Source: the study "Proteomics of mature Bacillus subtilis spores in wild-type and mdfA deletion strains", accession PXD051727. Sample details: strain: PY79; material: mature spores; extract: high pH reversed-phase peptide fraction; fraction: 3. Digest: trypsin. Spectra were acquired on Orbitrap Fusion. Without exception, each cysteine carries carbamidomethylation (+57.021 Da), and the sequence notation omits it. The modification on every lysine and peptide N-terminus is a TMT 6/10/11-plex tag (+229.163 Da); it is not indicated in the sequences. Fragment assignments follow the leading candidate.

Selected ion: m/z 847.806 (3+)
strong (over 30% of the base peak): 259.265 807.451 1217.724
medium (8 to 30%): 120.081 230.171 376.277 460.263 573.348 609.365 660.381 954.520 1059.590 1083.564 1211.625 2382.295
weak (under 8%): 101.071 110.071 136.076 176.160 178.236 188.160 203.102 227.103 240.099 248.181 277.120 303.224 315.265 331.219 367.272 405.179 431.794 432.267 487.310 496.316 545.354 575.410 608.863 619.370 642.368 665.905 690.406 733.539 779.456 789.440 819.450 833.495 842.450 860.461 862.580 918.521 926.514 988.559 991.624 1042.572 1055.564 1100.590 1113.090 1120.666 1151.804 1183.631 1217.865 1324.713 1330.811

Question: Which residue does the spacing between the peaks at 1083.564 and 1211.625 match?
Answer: Difference 128.061, in line with glutamine (Q) (residue mass 128.059).

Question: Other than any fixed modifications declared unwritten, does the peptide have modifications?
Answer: No, none.

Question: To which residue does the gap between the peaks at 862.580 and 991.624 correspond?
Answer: Gap 129.044: glutamate (E), residue mass 129.043.

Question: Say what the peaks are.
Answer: 376.277: y1 +K; 733.539: y2 +K; 367.272: y2²⁺; 862.580: y3 +E; 431.794: y3²⁺; 991.624: y4 +E; 496.316: y4²⁺; 1120.666: y5 +E; 1217.724: y6 +P; 609.365: y6²⁺; 1330.811: y7 +L; 665.905: y7²⁺; 331.219: b1 +T; 460.263: b2 +E; 573.348: b3 +L; 660.381: b4 +S; 807.451: b5 +F; 954.520: b6 +F; 1083.564: b7 +E; 1211.625: b8 +Q; 1324.713: b9 +L; 487.310: y4-H2O²⁺; 642.368: b4-H2O; 789.440: b5-H2O; 303.224: a1; 432.267: a2; 545.354: a3; 779.456: a5; 1055.564: a7; 1183.631: a8; 227.103: int(PE); 277.120: int(FE); 405.179: int(FEQ); 842.450: int(PEEEK); 101.071: immonium Q; 120.081: immonium F; 230.171: intact tag

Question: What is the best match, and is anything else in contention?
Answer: TELSFFEQLPEEEKK, 99%

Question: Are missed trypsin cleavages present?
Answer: 1 in total, after K14.